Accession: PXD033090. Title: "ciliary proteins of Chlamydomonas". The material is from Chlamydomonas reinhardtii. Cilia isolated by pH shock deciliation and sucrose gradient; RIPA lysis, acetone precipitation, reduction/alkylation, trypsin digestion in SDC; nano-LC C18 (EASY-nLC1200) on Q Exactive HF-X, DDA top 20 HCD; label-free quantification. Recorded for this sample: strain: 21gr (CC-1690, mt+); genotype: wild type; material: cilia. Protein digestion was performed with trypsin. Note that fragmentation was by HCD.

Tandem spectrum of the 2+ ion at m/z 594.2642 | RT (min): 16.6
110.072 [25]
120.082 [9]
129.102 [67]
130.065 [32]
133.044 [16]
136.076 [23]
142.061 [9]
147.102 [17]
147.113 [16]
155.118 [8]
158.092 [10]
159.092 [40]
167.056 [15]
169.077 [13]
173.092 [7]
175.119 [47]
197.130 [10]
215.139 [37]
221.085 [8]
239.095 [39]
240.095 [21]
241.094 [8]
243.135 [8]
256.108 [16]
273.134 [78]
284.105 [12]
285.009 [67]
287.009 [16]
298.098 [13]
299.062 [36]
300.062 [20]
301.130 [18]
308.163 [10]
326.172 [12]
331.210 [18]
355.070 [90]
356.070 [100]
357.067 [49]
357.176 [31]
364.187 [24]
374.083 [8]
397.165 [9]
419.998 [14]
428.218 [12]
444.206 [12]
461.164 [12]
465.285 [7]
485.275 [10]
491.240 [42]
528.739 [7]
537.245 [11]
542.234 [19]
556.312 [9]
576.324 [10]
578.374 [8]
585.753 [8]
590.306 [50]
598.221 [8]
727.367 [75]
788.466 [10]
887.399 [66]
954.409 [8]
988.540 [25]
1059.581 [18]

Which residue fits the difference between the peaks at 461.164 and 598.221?
The separation is 137.057, consistent with histidine (H) at residue mass 137.059.

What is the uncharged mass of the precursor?
1186.514 Da [(m/z − 1.00728) × 2].

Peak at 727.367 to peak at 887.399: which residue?
Between the peaks lies a gap of 160.032, matching cysteine (C) with carbamidomethylation, for which the residue mass is 160.031.

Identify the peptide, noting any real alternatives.
NWC(+57.02)HVC(+57.02)GVR
Probability correct: 0.99

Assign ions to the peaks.
* 175.119 = y1
* 331.210 = y3
* 491.240 = y4
* 590.306 = y5
* 727.367 = y6
* 364.187 = y6^2
* 887.399 = y7
* 444.206 = y7^2
* 537.245 = y8^2
* 301.130 = b2
* 461.164 = b3
* 598.221 = b4
* 158.092 = y1-17
* 284.105 = b2-17
* 273.134 = a2
* 585.753 = parent-17^2
* 397.165 = internal C(+57.02)HV
* 110.072 = imm. H
* 133.044 = imm. C(cam)
* 159.092 = imm. W

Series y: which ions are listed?
y1, y3, y4, y5, y6, y7 and y8.